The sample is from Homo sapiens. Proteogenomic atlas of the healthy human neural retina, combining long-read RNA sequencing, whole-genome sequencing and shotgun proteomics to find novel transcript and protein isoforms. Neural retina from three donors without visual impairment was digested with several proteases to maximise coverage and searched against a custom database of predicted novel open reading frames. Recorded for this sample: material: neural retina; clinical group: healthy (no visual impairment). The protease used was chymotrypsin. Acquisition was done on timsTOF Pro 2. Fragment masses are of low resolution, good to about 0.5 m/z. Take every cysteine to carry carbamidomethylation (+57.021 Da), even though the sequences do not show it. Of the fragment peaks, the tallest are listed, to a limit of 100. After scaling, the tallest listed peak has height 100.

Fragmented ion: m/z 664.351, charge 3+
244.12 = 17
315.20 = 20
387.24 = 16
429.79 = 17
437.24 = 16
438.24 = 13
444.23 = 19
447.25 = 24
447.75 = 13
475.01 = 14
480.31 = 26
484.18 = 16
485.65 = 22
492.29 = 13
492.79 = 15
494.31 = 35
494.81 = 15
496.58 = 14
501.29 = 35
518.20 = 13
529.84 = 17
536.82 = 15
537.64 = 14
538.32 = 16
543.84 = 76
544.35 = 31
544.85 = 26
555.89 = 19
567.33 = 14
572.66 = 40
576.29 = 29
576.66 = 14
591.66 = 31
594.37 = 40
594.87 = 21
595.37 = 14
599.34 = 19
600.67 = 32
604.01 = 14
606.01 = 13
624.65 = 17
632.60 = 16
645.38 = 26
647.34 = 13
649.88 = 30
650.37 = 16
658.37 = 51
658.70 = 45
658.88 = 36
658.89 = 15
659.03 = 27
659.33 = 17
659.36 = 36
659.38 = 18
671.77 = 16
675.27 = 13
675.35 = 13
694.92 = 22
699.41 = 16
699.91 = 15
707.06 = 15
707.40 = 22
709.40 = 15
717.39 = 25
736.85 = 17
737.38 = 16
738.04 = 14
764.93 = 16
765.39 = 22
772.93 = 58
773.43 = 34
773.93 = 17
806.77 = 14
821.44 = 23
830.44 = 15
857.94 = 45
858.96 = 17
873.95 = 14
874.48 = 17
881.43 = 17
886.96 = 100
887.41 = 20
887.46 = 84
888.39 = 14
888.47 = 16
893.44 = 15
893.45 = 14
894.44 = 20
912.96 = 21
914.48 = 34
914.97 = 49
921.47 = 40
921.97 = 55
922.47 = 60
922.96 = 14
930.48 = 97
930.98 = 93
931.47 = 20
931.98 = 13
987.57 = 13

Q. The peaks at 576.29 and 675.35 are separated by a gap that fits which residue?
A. It works out to 99.06, which fits valine (V) (residue mass 99.07).

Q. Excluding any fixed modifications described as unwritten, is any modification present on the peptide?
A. No reportable modification.

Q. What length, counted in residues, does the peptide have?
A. The peptide is 19 residues long.

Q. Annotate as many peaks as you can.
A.
447.25: y5
576.29: y6 +E
675.35: y7 +V
484.18: b4
874.48: b8
987.57: b9 +L
494.31: b9++
543.84: b10++ +V
594.37: b11++ +T
659.36: b12++ +E
772.93: b14++ +VE
886.96: b17++ +NGG
930.48: b18++ +S
709.40: b7-H2O

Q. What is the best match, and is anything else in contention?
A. VKQKGADFLVTEVENGGSL, 99%